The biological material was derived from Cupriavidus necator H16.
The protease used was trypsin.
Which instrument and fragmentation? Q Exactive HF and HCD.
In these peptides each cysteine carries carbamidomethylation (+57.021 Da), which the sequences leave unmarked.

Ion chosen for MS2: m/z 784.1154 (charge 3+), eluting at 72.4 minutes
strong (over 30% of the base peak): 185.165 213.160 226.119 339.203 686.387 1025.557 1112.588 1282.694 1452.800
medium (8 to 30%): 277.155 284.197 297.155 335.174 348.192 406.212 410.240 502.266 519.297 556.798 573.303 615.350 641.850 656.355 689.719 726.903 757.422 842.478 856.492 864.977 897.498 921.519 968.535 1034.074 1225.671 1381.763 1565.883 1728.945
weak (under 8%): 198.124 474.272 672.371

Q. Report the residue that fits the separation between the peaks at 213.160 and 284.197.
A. The observed gap, 71.037, agrees with the residue mass of alanine (A), 71.037.

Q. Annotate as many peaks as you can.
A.
* 185.17 = a2
* 198.12 = internal-PQ-CO
* 213.16 = b2
* 226.12 = internal-PQ
* 277.16 = internal-LY
* 284.20 = b3
* 297.16 = internal-APQ
* 335.17 = y3
* 339.20 = internal-PQL
* 348.19 = internal-YIA
* 406.21 = y4
* 410.24 = internal-APQL
* 502.27 = y5-NH3
* 519.30 = y5
* 556.80 = y11++
* 615.35 = internal-PQLYI
* 641.85 = y13++
* 656.36 = y6
* 686.39 = internal-PQLYIA
* 689.72 = y20+++
* 726.90 = y15++
* 864.98 = y17++
* 897.50 = y8
* 921.52 = y18++
* 968.54 = y9
* 1025.56 = y10
* 1034.07 = y20++
* 1112.59 = y11
* 1225.67 = y12
* 1282.69 = y13
* 1381.76 = y14
* 1452.80 = y15
* 1565.88 = y16
* 1728.95 = y17

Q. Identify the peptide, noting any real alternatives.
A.
1) IVAPQLYIAVGISGAIQHLAGMK	high